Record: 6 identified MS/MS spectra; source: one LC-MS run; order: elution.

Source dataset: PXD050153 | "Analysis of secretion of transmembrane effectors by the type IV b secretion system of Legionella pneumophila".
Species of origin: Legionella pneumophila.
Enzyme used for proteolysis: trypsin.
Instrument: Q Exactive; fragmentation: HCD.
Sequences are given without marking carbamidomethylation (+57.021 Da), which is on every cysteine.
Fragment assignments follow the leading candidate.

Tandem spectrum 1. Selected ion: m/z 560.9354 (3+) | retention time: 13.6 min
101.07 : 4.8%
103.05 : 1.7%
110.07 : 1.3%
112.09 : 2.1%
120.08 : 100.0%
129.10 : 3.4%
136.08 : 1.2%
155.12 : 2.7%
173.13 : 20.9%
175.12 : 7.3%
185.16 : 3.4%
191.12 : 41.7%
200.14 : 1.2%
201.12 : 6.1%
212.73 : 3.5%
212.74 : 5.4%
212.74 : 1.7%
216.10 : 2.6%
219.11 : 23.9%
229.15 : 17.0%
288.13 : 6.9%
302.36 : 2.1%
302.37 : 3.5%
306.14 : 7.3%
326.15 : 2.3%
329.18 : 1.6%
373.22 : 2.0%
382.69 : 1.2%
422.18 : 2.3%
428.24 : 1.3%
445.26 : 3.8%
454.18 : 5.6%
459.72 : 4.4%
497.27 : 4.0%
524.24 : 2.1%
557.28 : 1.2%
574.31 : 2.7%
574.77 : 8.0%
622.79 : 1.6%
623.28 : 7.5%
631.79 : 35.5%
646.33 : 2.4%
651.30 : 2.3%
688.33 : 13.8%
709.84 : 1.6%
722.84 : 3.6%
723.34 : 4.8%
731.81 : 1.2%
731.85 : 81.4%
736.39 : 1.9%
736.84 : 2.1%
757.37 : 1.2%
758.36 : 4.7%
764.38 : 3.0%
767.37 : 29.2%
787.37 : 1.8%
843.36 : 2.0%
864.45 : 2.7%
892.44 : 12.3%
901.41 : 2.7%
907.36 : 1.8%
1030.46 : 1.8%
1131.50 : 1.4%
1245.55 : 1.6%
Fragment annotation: {"immonium R-NH3": 112.09, "immonium F": 120.08, "int. SI-CO": 173.13, "y_1+": 175.12, "a_2+": 191.12, "int. SI": 201.12, "int. NT": 216.10, "b_2+": 219.11, "b_3-H2O+": 288.13, "b_3+": 306.14, "int. INT": 329.18, "y_3-NH3+": 428.24, "y_3+": 445.26, "y_7++": 459.72, "y_8++": 524.24, "y_4-NH3+": 557.28, "y_4+": 574.31, "y_9++": 574.77, "y_10-H2O++": 622.79, "y_10-NH3++": 623.28, "y_10++": 631.79, "y_11++": 688.33, "y_12-H2O++": 722.84, "y_12-NH3++": 723.34, "y_12++": 731.85, "y_13-H2O++": 758.36, "y_13++": 767.37, "y_6-NH3+": 787.37, "y_7-NH3+": 901.41, "y_8-NH3+": 1030.46, "y_9-NH3+": 1131.50, "y_10-NH3+": 1245.55}
Ranked matches:
* FASINTENTEENRR: 99%
Monoisotopic mass: 1679.7863 Da; Precursor error: -1.2 ppm; Cleavages seen: 10 of 13; Precursor neutral mass: 1679.784 Da; Stretches of unproven order: N8-E10, N12-R13

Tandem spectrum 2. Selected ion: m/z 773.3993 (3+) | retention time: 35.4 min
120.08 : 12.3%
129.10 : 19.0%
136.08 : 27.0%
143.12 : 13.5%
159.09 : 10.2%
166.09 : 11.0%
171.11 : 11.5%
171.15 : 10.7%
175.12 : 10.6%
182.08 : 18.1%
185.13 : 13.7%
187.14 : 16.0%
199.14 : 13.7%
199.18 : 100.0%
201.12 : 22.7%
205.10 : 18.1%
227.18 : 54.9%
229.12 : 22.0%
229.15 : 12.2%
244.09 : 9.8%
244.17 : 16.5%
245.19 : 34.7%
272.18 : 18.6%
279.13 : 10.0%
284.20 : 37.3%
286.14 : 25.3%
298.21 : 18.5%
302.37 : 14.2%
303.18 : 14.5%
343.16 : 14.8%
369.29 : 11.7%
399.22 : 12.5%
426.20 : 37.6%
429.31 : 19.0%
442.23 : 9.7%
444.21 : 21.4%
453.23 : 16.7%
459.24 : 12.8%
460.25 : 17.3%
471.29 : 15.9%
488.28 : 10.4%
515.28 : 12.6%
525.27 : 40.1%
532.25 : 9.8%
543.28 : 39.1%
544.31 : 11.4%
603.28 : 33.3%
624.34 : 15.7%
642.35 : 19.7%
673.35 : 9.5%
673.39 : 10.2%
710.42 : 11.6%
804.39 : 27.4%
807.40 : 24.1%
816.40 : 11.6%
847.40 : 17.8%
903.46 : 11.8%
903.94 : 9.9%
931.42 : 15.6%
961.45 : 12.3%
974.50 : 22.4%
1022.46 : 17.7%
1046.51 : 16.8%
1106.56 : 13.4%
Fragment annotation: {"y_1-H2O+": 129.10, "a_2+": 199.18, "b_2+": 227.18, "y_2+": 244.17, "b_3+": 284.20, "int. GID": 286.14, "int. IGID": 399.22, "y_5+": 544.31, "y_6+": 673.35, "y_7+": 804.39, "y_16++": 847.40, "y_8+": 903.46, "y_17++": 903.94, "y_18++": 961.45, "y_9+": 974.50, "y_20++": 1046.51}
Ranked matches:
* IIGIDLGTTNSCVAVMEGDKPK: 99%
Monoisotopic mass: 2317.1658 Da; Precursor error: +4.4 ppm; Cleavages seen: 11 of 21; Precursor neutral mass: 2317.176 Da; Stretches of unproven order: G7-V13, G18-K20, P21-K22

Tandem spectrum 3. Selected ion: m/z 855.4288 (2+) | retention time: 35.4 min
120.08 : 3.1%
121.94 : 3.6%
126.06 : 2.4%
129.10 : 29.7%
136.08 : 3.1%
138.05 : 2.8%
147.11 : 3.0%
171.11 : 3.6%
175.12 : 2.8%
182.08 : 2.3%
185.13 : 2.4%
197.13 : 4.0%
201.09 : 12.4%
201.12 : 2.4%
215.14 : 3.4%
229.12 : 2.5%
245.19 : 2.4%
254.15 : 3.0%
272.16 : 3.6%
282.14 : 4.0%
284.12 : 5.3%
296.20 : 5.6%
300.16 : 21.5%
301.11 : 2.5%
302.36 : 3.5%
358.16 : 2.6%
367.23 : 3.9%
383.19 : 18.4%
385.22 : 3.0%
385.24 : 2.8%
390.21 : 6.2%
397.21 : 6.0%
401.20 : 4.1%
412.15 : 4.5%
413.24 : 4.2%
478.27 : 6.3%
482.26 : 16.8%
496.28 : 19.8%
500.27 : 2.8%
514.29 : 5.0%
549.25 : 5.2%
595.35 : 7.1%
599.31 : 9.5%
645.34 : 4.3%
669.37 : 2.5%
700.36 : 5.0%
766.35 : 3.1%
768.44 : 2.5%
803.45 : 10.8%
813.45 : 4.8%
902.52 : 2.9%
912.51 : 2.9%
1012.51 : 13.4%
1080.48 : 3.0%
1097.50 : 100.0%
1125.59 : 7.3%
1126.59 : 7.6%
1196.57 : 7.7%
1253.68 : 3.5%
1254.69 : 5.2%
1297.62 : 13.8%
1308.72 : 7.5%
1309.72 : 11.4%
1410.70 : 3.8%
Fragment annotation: {"immonium F": 120.08, "immonium Y": 136.08, "int. AV": 171.11, "y_1+": 175.12, "int. VP": 197.13, "b_2+": 201.09, "int. TV": 201.12, "int. IT": 215.14, "a_3+": 272.16, "b_3-H2O+": 282.14, "b_3+": 300.16, "a_4+": 385.24, "y_3+": 390.21, "b_4+": 413.24, "b_5-H2O+": 496.28, "b_5+": 514.29, "y_9++": 549.25, "b_6-H2O+": 595.35, "y_6+": 766.35, "y_9-NH3+": 1080.48, "y_9+": 1097.50, "y_10+": 1196.57, "y_11+": 1297.62, "y_12+": 1410.70}
Ranked matches:
* EAVITVPAYFNDSQR: 99%
Monoisotopic mass: 1708.8420 Da; Precursor error: +0.6 ppm; Cleavages seen: 8 of 14; Precursor neutral mass: 1708.843 Da; Stretches of unproven order: E1-A2, P7-Y9, F10-D12, S13-Q14

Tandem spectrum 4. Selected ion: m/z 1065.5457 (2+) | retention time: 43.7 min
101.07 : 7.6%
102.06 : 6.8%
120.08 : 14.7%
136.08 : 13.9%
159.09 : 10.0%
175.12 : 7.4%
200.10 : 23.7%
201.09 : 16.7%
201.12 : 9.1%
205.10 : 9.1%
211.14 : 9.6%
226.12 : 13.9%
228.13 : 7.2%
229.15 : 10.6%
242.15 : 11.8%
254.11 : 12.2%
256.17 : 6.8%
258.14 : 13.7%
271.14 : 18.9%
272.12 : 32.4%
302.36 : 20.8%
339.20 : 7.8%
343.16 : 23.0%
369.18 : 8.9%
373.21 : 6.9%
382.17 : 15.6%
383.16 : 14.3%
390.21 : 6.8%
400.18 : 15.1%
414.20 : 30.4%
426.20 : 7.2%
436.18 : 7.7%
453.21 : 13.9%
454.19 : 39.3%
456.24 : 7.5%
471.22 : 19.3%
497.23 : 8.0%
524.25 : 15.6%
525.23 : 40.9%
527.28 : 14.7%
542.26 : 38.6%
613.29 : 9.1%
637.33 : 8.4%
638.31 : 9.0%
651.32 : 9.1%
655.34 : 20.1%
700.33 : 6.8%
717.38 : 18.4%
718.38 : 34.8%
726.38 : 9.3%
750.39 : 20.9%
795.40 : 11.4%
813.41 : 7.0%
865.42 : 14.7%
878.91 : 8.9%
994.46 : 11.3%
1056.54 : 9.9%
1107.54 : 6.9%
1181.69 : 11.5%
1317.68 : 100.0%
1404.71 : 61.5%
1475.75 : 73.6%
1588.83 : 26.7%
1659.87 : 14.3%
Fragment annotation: {"a_1+": 101.07, "immonium E": 102.06, "immonium F": 120.08, "y_1+": 175.12, "b_2+": 200.10, "int. AE": 201.09, "int. PL": 211.14, "b_3-NH3+": 254.11, "int. AAI": 256.17, "b_3+": 271.14, "int. AAE": 272.12, "int. AAEA": 343.16, "b_4-H2O+": 382.17, "b_4-NH3+": 383.16, "y_4+": 390.21, "b_4+": 400.18, "b_5-H2O+": 453.21, "b_5-NH3+": 454.19, "b_5+": 471.22, "b_6-H2O+": 524.25, "b_6-NH3+": 525.23, "b_6+": 542.26, "b_7-H2O+": 637.33, "b_7-NH3+": 638.31, "y_6+": 651.32, "b_7+": 655.34, "b_8+": 726.38, "y_7+": 750.39, "b_9-H2O+": 795.40, "b_9+": 813.41, "y_8+": 865.42, "y_9+": 994.46, "parent-H2O++": 1056.54, "y_10+": 1107.54, "y_12+": 1317.68, "y_13+": 1404.71, "y_14+": 1475.75, "y_15+": 1588.83, "y_16+": 1659.87}
Ranked matches:
* QAAEAAIASPLLEDVNFSGAR: 99%
Monoisotopic mass: 2129.0753 Da; Precursor error: +0.7 ppm; Cleavages seen: 15 of 20; Precursor neutral mass: 2129.077 Da; Stretches of unproven order: Q1-A2, P10-L11, N16-F17, S18-A20

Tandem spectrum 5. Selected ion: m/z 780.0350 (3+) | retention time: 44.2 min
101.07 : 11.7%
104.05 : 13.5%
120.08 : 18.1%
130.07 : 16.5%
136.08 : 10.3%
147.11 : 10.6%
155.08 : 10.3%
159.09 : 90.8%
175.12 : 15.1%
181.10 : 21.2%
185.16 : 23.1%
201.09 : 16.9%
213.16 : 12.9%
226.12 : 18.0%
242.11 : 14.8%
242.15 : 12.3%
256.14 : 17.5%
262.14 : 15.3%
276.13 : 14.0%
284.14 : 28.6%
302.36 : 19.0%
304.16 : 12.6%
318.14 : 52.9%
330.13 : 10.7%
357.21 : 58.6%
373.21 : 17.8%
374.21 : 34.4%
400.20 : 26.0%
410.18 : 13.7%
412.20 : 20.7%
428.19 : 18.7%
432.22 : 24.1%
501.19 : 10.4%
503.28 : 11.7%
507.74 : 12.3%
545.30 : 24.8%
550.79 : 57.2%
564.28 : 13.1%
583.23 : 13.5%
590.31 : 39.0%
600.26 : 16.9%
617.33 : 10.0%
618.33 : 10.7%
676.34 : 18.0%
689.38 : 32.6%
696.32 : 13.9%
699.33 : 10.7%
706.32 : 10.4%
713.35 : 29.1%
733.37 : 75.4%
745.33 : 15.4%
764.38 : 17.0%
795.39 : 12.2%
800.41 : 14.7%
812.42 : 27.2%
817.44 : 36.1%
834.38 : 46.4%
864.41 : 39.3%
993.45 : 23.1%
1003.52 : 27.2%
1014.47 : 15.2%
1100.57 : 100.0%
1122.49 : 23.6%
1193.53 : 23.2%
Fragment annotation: {"immonium Q": 101.07, "immonium M": 104.05, "immonium Y": 136.08, "y_1+": 175.12, "y_2+": 304.16, "int. AEE": 330.13, "y_3+": 432.22, "y_4+": 545.30, "y_5+": 676.34, "b_7+": 706.32, "y_6+": 733.37, "b_8+": 834.38, "y_7+": 864.41, "y_8+": 993.45, "b_10-H2O+": 1014.47, "y_9+": 1122.49, "y_10+": 1193.53}
Ranked matches:
* MPSAVGYQPTLAEEMGMLQER: 99%
Monoisotopic mass: 2337.0803 Da; Precursor error: +1.2 ppm; Cleavages seen: 12 of 20; Precursor neutral mass: 2337.083 Da; Stretches of unproven order: M1-Y7, P9-L11

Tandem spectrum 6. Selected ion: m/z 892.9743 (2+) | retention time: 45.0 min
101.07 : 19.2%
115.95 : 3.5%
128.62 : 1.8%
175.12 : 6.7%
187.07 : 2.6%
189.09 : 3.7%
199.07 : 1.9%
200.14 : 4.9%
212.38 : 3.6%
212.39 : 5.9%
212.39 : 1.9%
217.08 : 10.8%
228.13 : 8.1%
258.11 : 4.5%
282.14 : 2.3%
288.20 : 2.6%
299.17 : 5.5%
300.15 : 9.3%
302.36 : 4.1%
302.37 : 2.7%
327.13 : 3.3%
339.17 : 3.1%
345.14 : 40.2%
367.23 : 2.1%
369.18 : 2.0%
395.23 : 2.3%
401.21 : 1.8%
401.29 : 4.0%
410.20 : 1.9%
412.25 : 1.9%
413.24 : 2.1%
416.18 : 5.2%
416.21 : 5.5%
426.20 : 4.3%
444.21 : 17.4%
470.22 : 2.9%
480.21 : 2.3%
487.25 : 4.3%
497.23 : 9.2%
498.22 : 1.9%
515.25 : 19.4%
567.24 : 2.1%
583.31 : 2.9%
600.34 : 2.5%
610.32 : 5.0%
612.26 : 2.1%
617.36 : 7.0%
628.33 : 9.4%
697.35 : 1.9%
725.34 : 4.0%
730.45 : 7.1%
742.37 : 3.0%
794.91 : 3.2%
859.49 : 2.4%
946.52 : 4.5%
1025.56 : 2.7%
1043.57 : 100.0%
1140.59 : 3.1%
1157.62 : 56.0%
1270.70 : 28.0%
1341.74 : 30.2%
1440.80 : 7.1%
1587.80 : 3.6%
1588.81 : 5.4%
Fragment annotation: {"immonium Q": 101.07, "y_1+": 175.12, "a_2+": 189.09, "b_2-H2O+": 199.07, "int. QV-CO": 200.14, "b_2+": 217.08, "int. QV": 228.13, "int. EQ": 258.11, "y_2+": 288.20, "int. QVA": 299.17, "b_3-H2O+": 327.13, "b_3+": 345.14, "y_3+": 401.29, "int. QVAL": 412.25, "a_4+": 416.21, "b_4-H2O+": 426.20, "b_4+": 444.21, "a_5+": 487.25, "b_5-H2O+": 497.23, "b_5-NH3+": 498.22, "b_5+": 515.25, "y_5-NH3+": 600.34, "b_6-H2O+": 610.32, "y_5+": 617.36, "b_6+": 628.33, "b_7-NH3+": 725.34, "y_6+": 730.45, "b_7+": 742.37, "y_7+": 859.49, "y_8+": 946.52, "y_9-H2O+": 1025.56, "y_9+": 1043.57, "y_10-NH3+": 1140.59, "y_10+": 1157.62, "y_11+": 1270.70, "y_12+": 1341.74, "y_13+": 1440.80}
Ranked matches:
* SEQVALNPSEISELIR: 99%
Monoisotopic mass: 1783.9316 Da; Precursor error: +1.4 ppm; Cleavages seen: 13 of 15; Precursor neutral mass: 1783.934 Da; Stretches of unproven order: S1-E2, S12-E13